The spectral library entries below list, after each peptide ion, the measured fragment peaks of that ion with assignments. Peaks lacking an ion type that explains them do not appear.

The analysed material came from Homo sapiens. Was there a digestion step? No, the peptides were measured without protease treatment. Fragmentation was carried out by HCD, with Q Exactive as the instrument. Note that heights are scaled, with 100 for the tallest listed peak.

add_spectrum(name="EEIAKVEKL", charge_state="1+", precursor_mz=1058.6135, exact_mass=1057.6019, mz=[84.081,86.097,200.139,259.094,313.224,357.214,372.176,425.203,428.253,443.213,485.308,488.309,553.303,571.309,616.403,642.384,652.366,670.376,687.442,781.403,799.418,800.529,909.510,927.514,1040.605], ab=[9,12,24,13,7,10,26,11,5,30,8,8,6,27,19,7,26,100,16,10,74,9,11,54,60], assignment=["immonium K-NH3","immonium L/I","internal AK","b2","internal IAK","internal KVE","b3","b4-H2O","internal AKVE","b4","internal KVEK","y4","b5-H2O","b5","y5","a6","b6-H2O","b6","y6","b7-H2O","b7","y7","b8-H2O","b8","p-H2O"])
Reliability: 99%

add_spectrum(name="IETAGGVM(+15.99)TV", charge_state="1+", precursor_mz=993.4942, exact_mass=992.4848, mz=[348.160,366.170,529.259,579.282,600.336,610.321,628.330,650.323,751.365,757.359,775.363,858.401,975.474], ab=[59,93,31,65,57,69,100,38,53,33,39,28,64], assignment=["y3-H2O","y3","b6","y6","a7","b7-H2O","b7","y7","y8","b8-H2O","b8","b9-H2O","p-H2O"])
Reliability: 99%